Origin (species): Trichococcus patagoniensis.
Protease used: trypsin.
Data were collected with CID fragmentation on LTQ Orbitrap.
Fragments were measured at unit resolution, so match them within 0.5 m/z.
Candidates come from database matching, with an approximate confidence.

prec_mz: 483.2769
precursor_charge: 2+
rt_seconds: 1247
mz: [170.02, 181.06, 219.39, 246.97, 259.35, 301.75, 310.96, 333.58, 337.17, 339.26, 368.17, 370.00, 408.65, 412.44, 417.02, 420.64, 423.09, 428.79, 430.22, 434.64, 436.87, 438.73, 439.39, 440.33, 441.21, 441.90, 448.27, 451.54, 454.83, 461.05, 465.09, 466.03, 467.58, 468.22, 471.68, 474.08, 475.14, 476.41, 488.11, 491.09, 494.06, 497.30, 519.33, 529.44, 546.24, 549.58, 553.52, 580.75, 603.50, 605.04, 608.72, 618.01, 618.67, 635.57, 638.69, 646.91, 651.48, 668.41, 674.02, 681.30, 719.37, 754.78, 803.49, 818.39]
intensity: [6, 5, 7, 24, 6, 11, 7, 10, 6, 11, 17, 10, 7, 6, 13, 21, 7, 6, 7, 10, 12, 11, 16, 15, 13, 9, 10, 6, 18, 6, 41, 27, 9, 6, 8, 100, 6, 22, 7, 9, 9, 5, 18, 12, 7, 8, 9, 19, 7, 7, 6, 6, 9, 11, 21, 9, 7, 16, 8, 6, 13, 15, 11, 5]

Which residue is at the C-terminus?
That is arginine (R).

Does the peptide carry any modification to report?
No, nothing to report.

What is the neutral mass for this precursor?
Evaluating 2 × (m/z − 1.00728) gives 964.539 Da.

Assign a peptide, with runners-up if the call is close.
FVTVVSTGR - 99%

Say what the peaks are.
246.97 b2, 474.08 precursor-H2O 2+, 519.33 y5, 546.24 b5, 719.37 y7, 818.39 y8

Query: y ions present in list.
y5, y7 and y8.